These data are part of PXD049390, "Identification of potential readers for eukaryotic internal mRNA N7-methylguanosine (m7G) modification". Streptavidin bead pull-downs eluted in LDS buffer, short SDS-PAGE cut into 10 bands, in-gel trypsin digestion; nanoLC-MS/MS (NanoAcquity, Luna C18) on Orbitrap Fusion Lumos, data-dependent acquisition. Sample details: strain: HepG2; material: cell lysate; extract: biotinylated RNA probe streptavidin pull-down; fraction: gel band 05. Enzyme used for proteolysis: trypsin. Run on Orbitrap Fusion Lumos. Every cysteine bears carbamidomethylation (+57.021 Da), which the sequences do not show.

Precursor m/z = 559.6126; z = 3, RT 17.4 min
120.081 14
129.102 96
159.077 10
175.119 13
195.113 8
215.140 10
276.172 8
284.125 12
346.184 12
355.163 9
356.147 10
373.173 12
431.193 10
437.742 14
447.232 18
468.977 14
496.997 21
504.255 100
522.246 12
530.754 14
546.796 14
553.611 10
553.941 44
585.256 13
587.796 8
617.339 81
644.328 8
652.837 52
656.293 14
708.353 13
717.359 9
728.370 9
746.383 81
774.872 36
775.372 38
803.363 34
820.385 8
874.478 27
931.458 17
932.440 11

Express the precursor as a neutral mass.
1675.816 Da. Working: subtract the proton mass 1.00728 from the m/z, then multiply by 3.

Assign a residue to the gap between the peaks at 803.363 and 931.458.
Observed difference: 128.095. Matching residue: lysine (K). Residue mass: 128.095.

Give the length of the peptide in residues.
The peptide has 15 residues.

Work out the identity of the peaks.
y1 = 175.119 | y3 = 346.184 | y4 = 447.232 | y5 = 504.255 | y6 = 617.339 | y7 = 746.383 | y8 = 874.478 | y8 2+ = 437.742 | y10 2+ = 546.796 | y12 2+ = 652.837 | y13 2+ = 717.359 | y14 2+ = 774.872 | b3 = 373.173 | b5 = 585.256 | b6 = 656.293 | b7 = 803.363 | b8 = 931.458 | b9 2+ = 530.754 | y7-H2O = 728.370 | y12-NH3 2+ = 644.328 | y13-H2O 2+ = 708.353 | b3-H2O = 355.163 | b3-NH3 = 356.147 | b5-H2O 2+ = 284.125 | b9-NH3 2+ = 522.246 | prec-H2O 3+ = 553.611 | prec-NH3 3+ = 553.941 | GT internal = 159.077 | FK internal = 276.172 | PDAF internal = 431.193 | immonium F = 120.081 | y14 2+ M+1 = 775.372

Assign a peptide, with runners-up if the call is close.
KDEPDAFKELGTGNR - 0.99